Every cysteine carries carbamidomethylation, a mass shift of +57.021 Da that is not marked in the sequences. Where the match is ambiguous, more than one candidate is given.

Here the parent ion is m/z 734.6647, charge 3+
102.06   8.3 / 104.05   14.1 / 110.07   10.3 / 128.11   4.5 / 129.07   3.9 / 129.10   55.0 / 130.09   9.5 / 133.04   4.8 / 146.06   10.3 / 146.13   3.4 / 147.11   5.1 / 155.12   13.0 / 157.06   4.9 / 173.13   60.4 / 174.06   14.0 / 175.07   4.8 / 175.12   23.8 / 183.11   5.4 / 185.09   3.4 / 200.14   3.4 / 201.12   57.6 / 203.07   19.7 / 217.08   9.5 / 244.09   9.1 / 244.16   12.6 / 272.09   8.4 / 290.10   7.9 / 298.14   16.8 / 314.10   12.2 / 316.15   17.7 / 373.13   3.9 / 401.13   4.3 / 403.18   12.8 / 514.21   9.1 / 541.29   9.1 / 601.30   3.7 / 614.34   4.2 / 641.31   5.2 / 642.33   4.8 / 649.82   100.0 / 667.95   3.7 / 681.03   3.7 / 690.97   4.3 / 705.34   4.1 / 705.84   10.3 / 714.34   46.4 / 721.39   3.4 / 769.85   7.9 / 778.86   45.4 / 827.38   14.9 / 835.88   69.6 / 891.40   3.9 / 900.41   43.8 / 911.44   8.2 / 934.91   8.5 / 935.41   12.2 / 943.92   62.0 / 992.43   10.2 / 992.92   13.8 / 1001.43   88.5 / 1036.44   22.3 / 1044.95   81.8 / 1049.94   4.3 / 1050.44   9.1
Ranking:
1) LSDSENEEPSRGQMTQTHR, probability 0.99
Modified residues: none
Chemical formula: C86H140N30O36S
Monoisotopic mass: 2200.9767 Da
Intensity explained: 82%
Protein: E3 ubiquitin-protein ligase RNF169 (RNF169, Q8NCN4)
Protein positions: 246-264
Protein's organism: Homo sapiens
Order not shown by the fragments: S10-M14, T15-H18
Fragment assignments: 175.12 y1, 642.33 y5, 601.30 y10^2, 649.82 y11^2, 714.34 y12^2, 778.86 y13^2, 835.88 y14^2, 900.41 y15^2, 943.92 y16^2, 1001.43 y17^2, 667.95 y17^3, 1044.95 y18^2, 201.12 b2, 316.15 b3, 403.18 b4, 641.31 y11-17^2, 705.34 y12-18^2, 705.84 y12-17^2, 769.85 y13-18^2, 827.38 y14-17^2, 891.40 y15-18^2, 934.91 y16-18^2, 935.41 y16-17^2, 992.43 y17-18^2, 992.92 y17-17^2, 1036.44 y18-17^2, 183.11 b2-18, 298.14 b3-18, 514.21 b5-18, 173.13 a2, 175.07 SD-28 internal, 185.09 PS internal, 203.07 SD internal, 217.08 SE internal, 244.09 EN internal, 272.09 SDS-18 internal, 290.10 SDS internal, 373.13 ENE internal, 102.06 imm(E), 104.05 imm(M), 110.07 imm(H)

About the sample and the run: The sample derives from Homo sapiens. Conditions of this sample: method: strong cation exchange fractionation; extract: strong cation exchange peptide fraction; fraction: SCX fraction 5. Proteolytic enzyme: trypsin. Fragment ions were generated by HCD.